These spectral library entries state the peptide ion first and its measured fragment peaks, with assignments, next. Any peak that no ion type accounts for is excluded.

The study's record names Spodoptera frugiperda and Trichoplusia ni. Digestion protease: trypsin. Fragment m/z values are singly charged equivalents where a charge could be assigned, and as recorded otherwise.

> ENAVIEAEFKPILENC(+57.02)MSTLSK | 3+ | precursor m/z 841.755
120.081 21 F immonium
129.102 100 y1-H2O
147.113 14 y1
186.087 12 internal NA
201.087 18 internal EA
226.082 47 b2-H2O
234.145 24 y2
243.134 24 internal IE
244.093 49 b2
276.171 41 internal FK
297.119 79 b3-H2O
312.118 12 internal EAE-H2O
315.130 85 b3
330.129 25 internal EAE
386.202 15 a4
396.187 30 b4-H2O
414.200 19 b4
535.308 13 y5
940.420 14 y8
1069.463 14 y9
1182.547 15 y10
1392.684 86 y12
1520.779 19 y13
2110.053 14 y18
How sure: 99%

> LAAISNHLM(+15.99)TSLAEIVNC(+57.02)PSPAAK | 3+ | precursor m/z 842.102
110.072 47 H immonium
129.102 44 y1-H2O
130.086 22 y1-NH3
133.043 37 C(cam) immonium
147.113 40 y1
157.134 62 a2
185.093 23 internal PS
185.129 80 b2
200.140 21 y2-H2O
201.087 33 internal AE
218.150 29 y2
256.165 50 b3
275.081 30 internal NC(+57.02)
277.154 21 y6-NH3 2+
386.240 100 y4
570.326 98 b6
730.353 46 y7
844.397 87 y8
943.466 81 y9
967.503 32 b9
1137.575 63 b11-H2O
1250.649 29 b12-H2O
1339.700 25 b13
1468.744 35 b14
How sure: 99%